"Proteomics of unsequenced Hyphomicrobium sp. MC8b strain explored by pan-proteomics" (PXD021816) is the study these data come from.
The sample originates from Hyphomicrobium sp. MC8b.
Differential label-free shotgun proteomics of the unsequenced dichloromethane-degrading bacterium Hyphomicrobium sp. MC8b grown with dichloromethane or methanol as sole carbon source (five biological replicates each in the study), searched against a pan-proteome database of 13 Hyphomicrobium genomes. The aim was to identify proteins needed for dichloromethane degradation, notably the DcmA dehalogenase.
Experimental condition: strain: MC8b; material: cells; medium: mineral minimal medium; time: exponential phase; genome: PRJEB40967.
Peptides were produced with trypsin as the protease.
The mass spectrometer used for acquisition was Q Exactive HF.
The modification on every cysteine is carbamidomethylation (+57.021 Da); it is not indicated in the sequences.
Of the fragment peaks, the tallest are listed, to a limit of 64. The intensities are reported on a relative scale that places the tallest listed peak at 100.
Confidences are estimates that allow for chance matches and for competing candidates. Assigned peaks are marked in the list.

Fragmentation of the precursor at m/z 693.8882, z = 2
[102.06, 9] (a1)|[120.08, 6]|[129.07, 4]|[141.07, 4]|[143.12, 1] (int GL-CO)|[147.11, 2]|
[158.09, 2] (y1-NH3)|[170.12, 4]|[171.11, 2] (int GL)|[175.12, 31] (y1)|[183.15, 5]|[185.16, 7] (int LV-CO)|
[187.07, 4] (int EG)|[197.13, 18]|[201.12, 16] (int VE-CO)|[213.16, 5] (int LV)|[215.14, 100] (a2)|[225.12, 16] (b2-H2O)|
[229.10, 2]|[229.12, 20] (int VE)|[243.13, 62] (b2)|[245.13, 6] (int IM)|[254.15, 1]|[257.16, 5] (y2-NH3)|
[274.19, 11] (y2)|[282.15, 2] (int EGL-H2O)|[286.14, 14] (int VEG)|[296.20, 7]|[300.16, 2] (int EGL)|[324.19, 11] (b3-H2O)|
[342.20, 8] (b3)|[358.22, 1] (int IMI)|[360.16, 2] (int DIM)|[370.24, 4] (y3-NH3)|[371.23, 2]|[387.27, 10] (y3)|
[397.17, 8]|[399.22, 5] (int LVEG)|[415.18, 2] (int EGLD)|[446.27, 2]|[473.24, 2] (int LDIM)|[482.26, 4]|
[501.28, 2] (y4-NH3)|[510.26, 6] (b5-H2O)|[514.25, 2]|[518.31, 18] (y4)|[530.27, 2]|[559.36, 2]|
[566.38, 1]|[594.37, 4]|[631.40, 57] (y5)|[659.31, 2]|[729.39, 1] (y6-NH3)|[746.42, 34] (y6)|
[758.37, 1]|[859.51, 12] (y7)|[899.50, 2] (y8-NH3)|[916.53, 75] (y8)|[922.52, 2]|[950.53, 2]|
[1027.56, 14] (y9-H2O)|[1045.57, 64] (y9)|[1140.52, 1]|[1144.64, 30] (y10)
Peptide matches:
1. ELVEGLDIMIVR, very strong, 99%
PTMs: none
Chemical formula: C61H107N15O19S
Calculated monoisotopic mass: 1385.7588 Da
Mass error: +2.2 ppm
Intensity explained: 89%
Bonds covered: 10 of 11
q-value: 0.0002
Residues the ladder does not order: E1-L2